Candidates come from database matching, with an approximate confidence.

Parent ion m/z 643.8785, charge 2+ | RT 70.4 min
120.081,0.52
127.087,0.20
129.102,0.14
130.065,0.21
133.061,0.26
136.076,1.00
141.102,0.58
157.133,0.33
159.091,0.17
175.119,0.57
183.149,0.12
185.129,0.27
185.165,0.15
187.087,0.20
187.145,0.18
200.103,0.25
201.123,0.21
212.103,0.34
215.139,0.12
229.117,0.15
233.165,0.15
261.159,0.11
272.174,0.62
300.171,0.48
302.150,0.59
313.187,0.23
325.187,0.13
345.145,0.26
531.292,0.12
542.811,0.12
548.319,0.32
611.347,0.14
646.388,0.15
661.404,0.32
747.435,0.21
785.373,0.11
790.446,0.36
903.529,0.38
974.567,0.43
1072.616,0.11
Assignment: LAQALELPLYR
Match confidence: 99%
Mods: none
Formula: C60H99N15O16
Theoretical neutral mass: 1285.7394 Da
Intensity explained: 39%
Bonds covered: 7 of 10
Protein match: Diphthine--ammonia ligase (PTSG_01523, F2U0L2)
Location: 58-68
Species: Salpingoeca rosetta
Precursor neutral mass: 1285.742 Da
Order not shown by the fragments: L1-A2, P8-Y10
Annotation: 136.08 imm. Y, 175.12 y1, 974.57 y8, 903.53 y7, 790.45 y6, 157.13 a2, 548.32 y4, 661.40 y5, 185.13 b2, 313.19 b3, 531.29 y4-NH3, 542.81 y9-H2O²⁺

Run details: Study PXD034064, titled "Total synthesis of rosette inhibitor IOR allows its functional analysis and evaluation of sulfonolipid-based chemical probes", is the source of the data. The protein sample was treated with trypsin for digestion.